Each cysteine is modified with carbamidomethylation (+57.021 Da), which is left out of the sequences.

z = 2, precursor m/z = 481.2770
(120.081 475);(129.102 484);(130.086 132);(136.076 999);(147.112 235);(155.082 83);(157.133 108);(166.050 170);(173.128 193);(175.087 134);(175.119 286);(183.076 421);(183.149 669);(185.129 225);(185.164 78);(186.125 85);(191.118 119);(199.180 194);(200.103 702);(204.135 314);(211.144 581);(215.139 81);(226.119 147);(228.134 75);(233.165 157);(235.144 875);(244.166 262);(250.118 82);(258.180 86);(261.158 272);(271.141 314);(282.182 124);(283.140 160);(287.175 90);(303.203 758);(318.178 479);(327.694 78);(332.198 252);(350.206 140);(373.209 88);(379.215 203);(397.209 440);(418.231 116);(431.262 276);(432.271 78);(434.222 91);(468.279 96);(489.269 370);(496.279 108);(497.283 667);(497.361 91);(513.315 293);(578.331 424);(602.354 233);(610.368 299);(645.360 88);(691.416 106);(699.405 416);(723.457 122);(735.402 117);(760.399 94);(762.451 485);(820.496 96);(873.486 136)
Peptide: AQAIFLGNK [firm]
Molecular formula: C44H72N12O12
Monoisotopic mass: 960.5393 Da
Bond coverage: 7 of 8
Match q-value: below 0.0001
Protein's organism: Homo sapiens
Precursor neutral mass: 960.539 Da
Residues whose order the peaks leave open: A1-Q2
Peak annotations: 147.112: y1 +K | 261.158: y2 +N | 318.178: y3 +G | 431.262: y4 +L | 578.331: y5 +F | 691.416: y6 +I | 762.451: y7 +A | 200.103: b2 +AQ | 271.141: b3 +A | 129.102: y1-H2O | 130.086: y1-NH3 | 873.486: y8-NH3 | 183.076: b2-NH3 | 332.198: internal AIF | 120.081: imm. F

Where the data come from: Derived from Homo sapiens. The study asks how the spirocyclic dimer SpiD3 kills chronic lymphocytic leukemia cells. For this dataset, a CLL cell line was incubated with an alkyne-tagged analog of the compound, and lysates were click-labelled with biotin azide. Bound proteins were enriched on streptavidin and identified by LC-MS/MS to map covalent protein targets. Digested with trypsin. Fragmentation: HCD; instrument: Orbitrap Fusion Lumos.